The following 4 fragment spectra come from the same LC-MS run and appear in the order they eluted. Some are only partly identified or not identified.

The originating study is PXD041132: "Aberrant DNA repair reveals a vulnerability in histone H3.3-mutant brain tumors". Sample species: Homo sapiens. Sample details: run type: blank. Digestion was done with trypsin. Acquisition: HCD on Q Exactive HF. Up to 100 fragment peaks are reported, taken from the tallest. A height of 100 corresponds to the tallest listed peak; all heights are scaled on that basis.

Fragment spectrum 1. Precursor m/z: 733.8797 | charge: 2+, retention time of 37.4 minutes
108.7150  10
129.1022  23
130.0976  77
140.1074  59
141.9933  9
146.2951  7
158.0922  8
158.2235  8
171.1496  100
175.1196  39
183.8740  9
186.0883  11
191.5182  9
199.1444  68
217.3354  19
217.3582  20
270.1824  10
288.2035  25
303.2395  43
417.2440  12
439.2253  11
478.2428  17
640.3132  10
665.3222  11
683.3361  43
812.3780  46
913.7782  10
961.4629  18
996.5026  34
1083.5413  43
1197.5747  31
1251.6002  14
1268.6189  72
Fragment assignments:
| m/z | ion |
|---|---|
| 175.1196 | y1 +R |
| 288.2035 | y2 +L |
| 417.2440 | y3 +E |
| 996.5026 | y7 |
| 1083.5413 | y8 +S |
| 1197.5747 | y9 +N |
| 1268.6189 | y10 +A |
| 199.1444 | b2 +VV |
| 270.1824 | b3 +A |
| 158.0922 | y1-NH3 |
| 1251.6002 | y10-NH3 |
| 171.1496 | a2 |
| 186.0883 | internal AN |
Proposed sequence: VVANSK[+72.0211]ESYELR, probability 75%

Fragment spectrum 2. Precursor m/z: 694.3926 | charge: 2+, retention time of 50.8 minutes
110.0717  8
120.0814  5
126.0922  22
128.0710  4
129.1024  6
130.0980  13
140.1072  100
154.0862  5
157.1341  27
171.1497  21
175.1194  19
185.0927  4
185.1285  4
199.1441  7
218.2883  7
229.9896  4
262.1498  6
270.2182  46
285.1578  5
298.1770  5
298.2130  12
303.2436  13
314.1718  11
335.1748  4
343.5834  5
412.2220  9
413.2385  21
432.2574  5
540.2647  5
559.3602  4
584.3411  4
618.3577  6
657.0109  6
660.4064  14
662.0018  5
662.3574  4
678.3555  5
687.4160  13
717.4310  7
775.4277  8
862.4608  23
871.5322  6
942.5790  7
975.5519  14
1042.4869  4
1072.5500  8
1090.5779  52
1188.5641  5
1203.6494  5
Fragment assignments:
| m/z | ion |
|---|---|
| 175.1194 | y1 +R |
| 559.3602 | y4 +K[+56.0262]SI |
| 660.4064 | y5 +T |
| 775.4277 | y6 +D |
| 862.4608 | y7 +S |
| 975.5519 | y8 +L |
| 1090.5779 | y9 +D |
| 1203.6494 | y10 +L |
| 298.2130 | b2 +K[+56.0262]L |
| 413.2385 | b3 +D |
| 1072.5500 | y9-H2O |
| 298.1770 | b5-H2O++ |
| 157.1341 | a1 |
| 270.2182 | a2 |
Proposed sequence: K[+56.0262]LDLSDTK[+56.0262]SIR, probability 75%; or [+56.0262]-KLDLSDTK[+56.0262]SIR, probability 15%
These differ only in where the modification sits.

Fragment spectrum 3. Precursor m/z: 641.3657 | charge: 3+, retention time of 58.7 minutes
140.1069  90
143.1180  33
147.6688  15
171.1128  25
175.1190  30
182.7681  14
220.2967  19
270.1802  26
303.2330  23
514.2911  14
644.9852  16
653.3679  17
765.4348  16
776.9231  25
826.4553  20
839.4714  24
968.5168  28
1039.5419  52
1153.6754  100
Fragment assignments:
| m/z | ion |
|---|---|
| 175.1190 | y1 +R |
| 653.3679 | y5 |
| 839.4714 | y7 +SV |
| 968.5168 | y8 +E |
| 1039.5419 | y9 +A |
| 776.9231 | y13++ |
| 826.4553 | y14++ +V |
| 171.1128 | b2 +GL |
| 270.1802 | b3 +V |
| 143.1180 | a2 |
| 514.2911 | internal TDLK[+56.0262] |
Proposed sequence: GLVVTDLK[+56.0262]AESVVLEHR with an M+1 precursor, probability 90%

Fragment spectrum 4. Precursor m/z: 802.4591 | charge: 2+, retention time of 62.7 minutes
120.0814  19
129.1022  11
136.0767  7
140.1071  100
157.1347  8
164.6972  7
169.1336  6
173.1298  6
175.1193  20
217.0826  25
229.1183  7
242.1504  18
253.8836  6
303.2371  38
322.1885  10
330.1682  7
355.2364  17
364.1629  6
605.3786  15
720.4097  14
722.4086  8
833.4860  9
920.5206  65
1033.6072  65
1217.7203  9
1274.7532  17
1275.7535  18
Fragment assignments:
| m/z | ion |
|---|---|
| 175.1193 | y1 +R |
| 322.1885 | y2 +F |
| 605.3786 | y4 +K[+56.0262]V |
| 720.4097 | y5 +D |
| 833.4860 | y6 +L |
| 920.5206 | y7 +S |
| 1033.6072 | y8 +L |
| 1217.7203 | y9 +K[+56.0262] |
| 1274.7532 | y10 +G |
| 217.0826 | b2 +SE |
| 330.1682 | b3 +L |
| 229.1183 | internal LD |
| 242.1504 | internal GK[+56.0262] |
| 355.2364 | internal LGK[+56.0262] |
| 120.0814 | imm F |
| 1275.7535 | y10 M+1 |
Proposed sequence: SELGK[+56.0262]LSLDK[+56.0262]VFR, probability 90%
Mass error: +3.5 ppm